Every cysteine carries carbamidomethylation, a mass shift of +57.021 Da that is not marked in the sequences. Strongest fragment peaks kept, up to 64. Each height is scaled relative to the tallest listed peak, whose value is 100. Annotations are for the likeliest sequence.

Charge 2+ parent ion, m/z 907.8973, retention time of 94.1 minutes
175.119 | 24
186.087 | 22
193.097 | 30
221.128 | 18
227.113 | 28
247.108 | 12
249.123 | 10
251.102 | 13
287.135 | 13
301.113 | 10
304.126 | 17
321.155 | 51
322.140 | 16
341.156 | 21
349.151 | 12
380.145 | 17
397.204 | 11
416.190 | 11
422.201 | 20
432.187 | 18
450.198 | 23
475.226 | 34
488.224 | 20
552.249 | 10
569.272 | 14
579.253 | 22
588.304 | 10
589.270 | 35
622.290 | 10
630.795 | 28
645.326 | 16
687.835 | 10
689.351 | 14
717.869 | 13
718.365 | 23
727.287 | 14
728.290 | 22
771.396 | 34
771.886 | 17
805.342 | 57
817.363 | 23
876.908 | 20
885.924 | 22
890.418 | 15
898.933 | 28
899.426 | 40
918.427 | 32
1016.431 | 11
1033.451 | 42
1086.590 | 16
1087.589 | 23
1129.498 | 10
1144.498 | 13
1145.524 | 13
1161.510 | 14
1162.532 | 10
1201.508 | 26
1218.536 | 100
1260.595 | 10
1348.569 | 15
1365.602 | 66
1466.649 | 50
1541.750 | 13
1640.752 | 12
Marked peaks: 227.113 = y2 +HA, 341.156 = y3 +N, 488.224 = y4 +F, 589.270 = y5 +T, 805.342 = y7 +SE, 918.427 = y8 +I, 1033.451 = y9 +D, 1161.510 = y10 +Q, 1218.536 = y11 +G, 1365.602 = y12 +F, 1466.649 = y13 +T, 186.087 = b3 +GAG, 349.151 = b4 +Y, 450.198 = b5 +T, 1016.431 = y9-17, 1201.508 = y11-17, 1348.569 = y12-17, 432.187 = b5-18, 579.253 = b6-18, 321.155 = a4, 422.201 = a5, 221.128 = TF-28 internal, 249.123 = TF internal, 301.113 = GQD internal, 304.126 = GYT-18 internal, 322.140 = GYT internal
Matches: {"GAGYTFGQDISETFNHA": 0.99}
Theoretical neutral mass: 1813.7907 Da
Precursor error: -5.9 ppm
Explained intensity: 53%
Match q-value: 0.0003
Peptide ends: one end was not made by the enzyme
Order not shown by the fragments: G1-G3, S11-E12, H16-A17

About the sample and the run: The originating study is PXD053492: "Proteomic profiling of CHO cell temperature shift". Source species: Cricetulus griseus. Sample details: strain: CHO-K1 (monoclonal antibody producing); material: cells; medium: SFM-II; treatment: temperature shift to 31 °C. The protein sample was treated with trypsin for digestion. The spectra come from Orbitrap Eclipse, and fragmentation was by HCD.